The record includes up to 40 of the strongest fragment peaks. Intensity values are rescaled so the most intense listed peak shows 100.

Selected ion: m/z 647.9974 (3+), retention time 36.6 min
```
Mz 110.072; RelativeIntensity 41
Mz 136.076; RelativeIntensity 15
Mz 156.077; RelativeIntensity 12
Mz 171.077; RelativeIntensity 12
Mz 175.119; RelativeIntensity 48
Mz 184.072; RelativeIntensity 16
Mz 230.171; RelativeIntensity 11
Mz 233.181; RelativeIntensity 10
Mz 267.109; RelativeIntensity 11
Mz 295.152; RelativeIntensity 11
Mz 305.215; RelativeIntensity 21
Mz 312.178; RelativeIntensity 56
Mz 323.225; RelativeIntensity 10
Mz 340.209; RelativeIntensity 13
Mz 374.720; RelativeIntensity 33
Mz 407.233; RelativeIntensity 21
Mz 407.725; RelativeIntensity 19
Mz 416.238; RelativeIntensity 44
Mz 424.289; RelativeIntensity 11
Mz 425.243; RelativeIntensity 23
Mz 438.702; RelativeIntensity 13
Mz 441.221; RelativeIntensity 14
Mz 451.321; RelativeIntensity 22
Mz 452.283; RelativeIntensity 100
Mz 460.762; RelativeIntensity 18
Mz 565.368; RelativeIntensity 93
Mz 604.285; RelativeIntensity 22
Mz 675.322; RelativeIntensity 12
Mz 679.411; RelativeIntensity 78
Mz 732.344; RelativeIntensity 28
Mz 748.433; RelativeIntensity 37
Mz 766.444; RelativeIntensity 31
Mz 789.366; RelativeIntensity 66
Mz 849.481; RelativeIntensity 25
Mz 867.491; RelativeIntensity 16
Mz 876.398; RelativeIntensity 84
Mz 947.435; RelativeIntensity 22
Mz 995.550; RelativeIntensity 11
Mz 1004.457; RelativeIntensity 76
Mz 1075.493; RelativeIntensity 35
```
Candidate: [TMTpro]-FLNSTAGASGGAYEHR (confidence 99%)
PTMs: a TMTpro tag on the N-terminus | Formula: C78[13C]7H129N23[15N]2O27 | Calculated mass: 1940.9665 Da | Intensity explained: 79% | Protein: Heterogeneous nuclear ribonucleoprotein H (HNRNPH1, P31943) | Location: 360-375 | Observed mass: 1940.970 Da | Peptide ends: one end was not made by the enzyme
Assignments:
```
Mz 110.072; RelativeIntensity 41; label imm H
Mz 136.076; RelativeIntensity 15; label imm Y
Mz 156.077; RelativeIntensity 12; label ?
Mz 171.077; RelativeIntensity 12; label ?
Mz 175.119; RelativeIntensity 48; label y1
Mz 184.072; RelativeIntensity 16; label ?
Mz 230.171; RelativeIntensity 11; label ?
Mz 233.181; RelativeIntensity 10; label ?
Mz 267.109; RelativeIntensity 11; label EH internal
Mz 295.152; RelativeIntensity 11; label y2-NH3
Mz 305.215; RelativeIntensity 21; label intact tag
Mz 312.178; RelativeIntensity 56; label y2
Mz 323.225; RelativeIntensity 10; label ?
Mz 340.209; RelativeIntensity 13; label ?
Mz 374.720; RelativeIntensity 33; label ?
Mz 407.233; RelativeIntensity 21; label ?
Mz 407.725; RelativeIntensity 19; label ?
Mz 416.238; RelativeIntensity 44; label ?
Mz 424.289; RelativeIntensity 11; label a1
Mz 425.243; RelativeIntensity 23; label ?
Mz 438.702; RelativeIntensity 13; label y8++
Mz 441.221; RelativeIntensity 14; label y3
Mz 451.321; RelativeIntensity 22; label ?
Mz 452.283; RelativeIntensity 100; label b1
Mz 460.762; RelativeIntensity 18; label ?
Mz 565.368; RelativeIntensity 93; label b2
Mz 604.285; RelativeIntensity 22; label y4
Mz 675.322; RelativeIntensity 12; label y5
Mz 679.411; RelativeIntensity 78; label b3
Mz 732.344; RelativeIntensity 28; label y6
Mz 748.433; RelativeIntensity 37; label b4-H2O
Mz 766.444; RelativeIntensity 31; label b4
Mz 789.366; RelativeIntensity 66; label y7
Mz 849.481; RelativeIntensity 25; label b5-H2O
Mz 867.491; RelativeIntensity 16; label b5
Mz 876.398; RelativeIntensity 84; label y8
Mz 947.435; RelativeIntensity 22; label y9
Mz 995.550; RelativeIntensity 11; label b7
Mz 1004.457; RelativeIntensity 76; label y10
Mz 1075.493; RelativeIntensity 35; label y11
```

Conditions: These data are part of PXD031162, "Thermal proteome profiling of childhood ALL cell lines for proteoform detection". The sample analysed here came from Homo sapiens. Sample details: material: cells; health: childhood B cell precursor acute lymphoblastic leukemia; extract: soluble protein after heat treatment; fraction: 55. The protein sample was treated with trypsin for digestion. MS2 spectra: HCD, acquired on Q Exactive HF.